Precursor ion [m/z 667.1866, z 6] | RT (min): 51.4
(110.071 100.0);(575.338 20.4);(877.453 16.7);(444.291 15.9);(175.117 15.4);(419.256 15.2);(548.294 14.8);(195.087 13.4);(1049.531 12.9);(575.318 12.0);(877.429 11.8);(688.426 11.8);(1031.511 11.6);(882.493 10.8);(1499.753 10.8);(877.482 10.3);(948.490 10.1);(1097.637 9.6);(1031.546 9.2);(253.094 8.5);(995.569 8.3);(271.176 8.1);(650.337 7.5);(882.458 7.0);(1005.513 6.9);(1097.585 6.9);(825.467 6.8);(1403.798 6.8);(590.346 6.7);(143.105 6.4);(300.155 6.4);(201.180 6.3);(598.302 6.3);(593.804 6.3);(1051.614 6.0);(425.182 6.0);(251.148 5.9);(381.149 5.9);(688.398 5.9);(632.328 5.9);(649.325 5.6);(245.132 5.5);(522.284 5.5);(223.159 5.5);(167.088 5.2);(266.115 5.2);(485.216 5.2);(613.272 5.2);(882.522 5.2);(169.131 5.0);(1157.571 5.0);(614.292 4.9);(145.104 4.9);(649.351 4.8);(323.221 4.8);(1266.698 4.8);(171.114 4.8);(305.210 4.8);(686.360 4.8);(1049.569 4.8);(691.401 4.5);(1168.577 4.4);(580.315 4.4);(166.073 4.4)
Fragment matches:
- 110.07: imm(H)
- 171.11: internal VA
- 175.12: y1
- 195.09: internal HG
- 245.13: internal LM
- 251.15: internal HL
- 253.09: internal DH
- 271.18: y2-17
- 300.16: internal LDA
- 305.21: whole tag
- 381.15: internal ADHG
- 419.26: b1
- 444.29: y4
- 548.29: b2
- 575.34: y5
- 593.80: b8^2+
- 632.33: b3-17
- 649.35: b3
- 650.34: b9^2+
- 688.43: y6
- 825.47: y7
- 877.45: b5
- 882.49: y8
- 948.49: b6
- 995.57: y9
- 1031.55: b7-18
- 1049.53: b7
- 1168.58: b8-18
- 1403.80: y13
- 1499.75: b11
Match: (itraq8)-NETLDATHLAEFHQIEGVVADHGLTLGHLMGVLR
Chance of being right: 99%
Monoisotopic mass: 3997.0787 Da; Matched intensity: 64%; Cleavages seen: 17 of 33; Species: Felis catus; Precursor neutral mass: 3997.076 Da

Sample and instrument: The sample derives from Felis catus. Experimental condition: time: 7 days post-infection. The protease here was trypsin. Acquisition instrument: TripleTOF 5600.